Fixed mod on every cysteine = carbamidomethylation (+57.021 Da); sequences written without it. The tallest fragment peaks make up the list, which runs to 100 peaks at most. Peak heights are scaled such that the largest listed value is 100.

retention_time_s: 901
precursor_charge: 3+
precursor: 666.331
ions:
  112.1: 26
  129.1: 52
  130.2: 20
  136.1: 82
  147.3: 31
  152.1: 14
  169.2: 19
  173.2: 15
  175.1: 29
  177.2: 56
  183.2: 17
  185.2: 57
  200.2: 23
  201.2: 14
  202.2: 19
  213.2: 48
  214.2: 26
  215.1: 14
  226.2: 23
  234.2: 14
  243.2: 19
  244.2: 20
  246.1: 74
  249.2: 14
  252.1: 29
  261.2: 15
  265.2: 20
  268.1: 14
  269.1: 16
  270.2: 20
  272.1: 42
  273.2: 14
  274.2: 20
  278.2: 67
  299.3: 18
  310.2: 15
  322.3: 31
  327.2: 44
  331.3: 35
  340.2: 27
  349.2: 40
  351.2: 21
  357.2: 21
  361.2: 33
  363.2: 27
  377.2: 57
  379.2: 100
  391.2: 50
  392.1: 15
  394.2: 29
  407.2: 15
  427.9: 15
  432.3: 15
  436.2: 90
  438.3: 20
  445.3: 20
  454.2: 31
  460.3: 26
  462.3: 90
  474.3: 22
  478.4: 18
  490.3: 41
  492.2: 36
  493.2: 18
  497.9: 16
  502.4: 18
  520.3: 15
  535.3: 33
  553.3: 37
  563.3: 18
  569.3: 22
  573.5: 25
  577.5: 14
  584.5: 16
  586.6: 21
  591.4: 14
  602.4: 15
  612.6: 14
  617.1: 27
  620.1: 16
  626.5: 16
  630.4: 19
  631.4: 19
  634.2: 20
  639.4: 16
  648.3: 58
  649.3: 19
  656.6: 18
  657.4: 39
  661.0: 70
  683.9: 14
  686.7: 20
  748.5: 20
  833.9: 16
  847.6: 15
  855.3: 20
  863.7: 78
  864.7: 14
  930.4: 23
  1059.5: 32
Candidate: RDPQEAERLAAEEQAQR
Estimated confidence: high, 99%
Close rivals: nothing close
Chemical formula: C80H133N29O31
Explained intensity: 16%
Cleavages seen: 9 of 16
Taxon: Escherichia coli
Identified fragments: y1 at 175.1, y4 at 502.4, y10^2 at 586.6, y15^2 at 863.7, b2 at 272.1, b3^2 at 185.2, b4^2 at 249.2, b6^2 at 349.2, b8^2 at 492.2, b12^2 at 683.9, b13^2 at 748.5, b3-18 at 351.2, a1 at 129.1, a2 at 244.2

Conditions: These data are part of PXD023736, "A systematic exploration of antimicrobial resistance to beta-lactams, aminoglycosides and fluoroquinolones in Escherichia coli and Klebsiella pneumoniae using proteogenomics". Taxonomy: Escherichia coli. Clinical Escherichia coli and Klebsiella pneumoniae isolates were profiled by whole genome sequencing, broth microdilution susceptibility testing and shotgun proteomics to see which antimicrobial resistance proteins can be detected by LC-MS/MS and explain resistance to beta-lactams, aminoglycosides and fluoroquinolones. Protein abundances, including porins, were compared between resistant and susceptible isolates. The peptides result from digestion with trypsin. Fragmentation by HCD; spectra measured on Orbitrap Fusion Lumos. Fragment m/z values are accurate only to about 0.5.